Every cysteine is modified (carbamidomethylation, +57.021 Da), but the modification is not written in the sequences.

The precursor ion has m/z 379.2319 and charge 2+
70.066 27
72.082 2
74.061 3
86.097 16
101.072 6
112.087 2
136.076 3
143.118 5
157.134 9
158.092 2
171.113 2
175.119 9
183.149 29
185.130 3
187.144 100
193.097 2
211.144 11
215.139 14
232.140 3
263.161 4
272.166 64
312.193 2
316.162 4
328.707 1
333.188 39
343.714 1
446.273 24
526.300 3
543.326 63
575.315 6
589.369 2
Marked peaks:
y1 175.119
y2 232.140
y3 333.188
y4 446.273
y5 543.326
y5++ 272.166
y6++ 328.707
b2 215.139
b3 312.193
y1-NH3 158.092
y3-NH3 316.162
y5-NH3 526.300
y5-H2O++ 263.161
a1 74.061
a2 187.144
int(LP-CO) 183.149
int(LP) 211.144
P immonium 70.066
L/I immonium 86.097
R-NH3 immonium 112.087
First choice: TLPITGR
Estimated confidence: 99%
Formula: C33H60N10O10 | Calculated mass: 756.4494 Da | Backbone bonds with an ion: 6 of 6 | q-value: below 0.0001 | Protein match: Xaa-Pro aminopeptidase (pepP, Q0RDZ5) | Position in protein: 264-270 | Species: Frankia alni

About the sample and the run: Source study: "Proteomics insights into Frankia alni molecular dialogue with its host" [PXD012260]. Species of origin: Frankia alni ACN14a. Sample conditions: strain: ACN14a. Proteins were cut into peptides with trypsin. Instrument: Q Exactive.